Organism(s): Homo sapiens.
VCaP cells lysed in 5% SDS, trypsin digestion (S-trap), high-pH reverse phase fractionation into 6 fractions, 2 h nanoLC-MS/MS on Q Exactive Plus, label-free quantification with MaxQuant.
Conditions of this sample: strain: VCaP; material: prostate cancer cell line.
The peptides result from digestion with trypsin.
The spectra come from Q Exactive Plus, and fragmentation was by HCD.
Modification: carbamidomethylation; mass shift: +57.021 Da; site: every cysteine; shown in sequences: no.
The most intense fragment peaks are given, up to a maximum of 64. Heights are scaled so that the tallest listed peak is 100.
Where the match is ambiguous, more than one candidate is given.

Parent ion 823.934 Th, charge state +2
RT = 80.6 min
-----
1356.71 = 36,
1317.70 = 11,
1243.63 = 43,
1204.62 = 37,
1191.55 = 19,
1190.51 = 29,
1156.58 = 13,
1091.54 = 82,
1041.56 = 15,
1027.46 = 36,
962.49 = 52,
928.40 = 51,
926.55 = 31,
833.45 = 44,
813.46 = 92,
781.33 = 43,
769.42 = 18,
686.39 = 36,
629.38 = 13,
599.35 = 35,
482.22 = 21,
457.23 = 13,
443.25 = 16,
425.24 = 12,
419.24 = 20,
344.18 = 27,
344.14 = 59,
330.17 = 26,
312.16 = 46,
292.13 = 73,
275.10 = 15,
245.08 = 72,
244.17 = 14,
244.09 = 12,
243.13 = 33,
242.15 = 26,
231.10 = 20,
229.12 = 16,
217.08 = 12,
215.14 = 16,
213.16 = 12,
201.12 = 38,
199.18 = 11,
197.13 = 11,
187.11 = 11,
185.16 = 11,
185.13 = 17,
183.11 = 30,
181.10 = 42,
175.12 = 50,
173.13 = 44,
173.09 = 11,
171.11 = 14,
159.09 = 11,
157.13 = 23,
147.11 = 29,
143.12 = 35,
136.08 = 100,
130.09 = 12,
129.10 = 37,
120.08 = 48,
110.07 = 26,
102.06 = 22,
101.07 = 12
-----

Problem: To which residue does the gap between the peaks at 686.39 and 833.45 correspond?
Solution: The distance between the peaks is 147.06, which fits the residue mass of phenylalanine (F), 147.07.

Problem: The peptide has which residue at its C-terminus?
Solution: R, that is, arginine.

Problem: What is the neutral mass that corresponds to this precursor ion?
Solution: 1645.853 Da. Working: subtract the proton mass 1.00728 from the m/z, then multiply by 2.

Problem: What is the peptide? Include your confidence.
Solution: VTELLEEFSPVVER
Est. probability: 99%

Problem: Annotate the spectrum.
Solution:
102.06: imm. E
120.08: imm. F
173.13: a2+
175.12: y1+
183.11: b2-H2O+
201.12: b2+
312.16: b3-H2O+
330.17: b3+
344.18: TEL internal
425.24: b4-H2O+
443.25: b4+
599.35: y5+
686.39: y6+
833.45: y7+
962.49: y8+
1091.54: y9+
1204.62: y10+
1317.70: y11+

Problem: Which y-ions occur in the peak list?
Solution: y1, y5, y6, y7, y8, y9, y10 and y11.

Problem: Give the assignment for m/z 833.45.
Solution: The signal at m/z 833.45 is annotated y7+: the last 7 residues (FSPVVER), charge 1+.

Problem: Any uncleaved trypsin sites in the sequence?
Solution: There are none.

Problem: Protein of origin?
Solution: DNA polymerase iota (POLI, Q9UNA4), residues 134 to 147.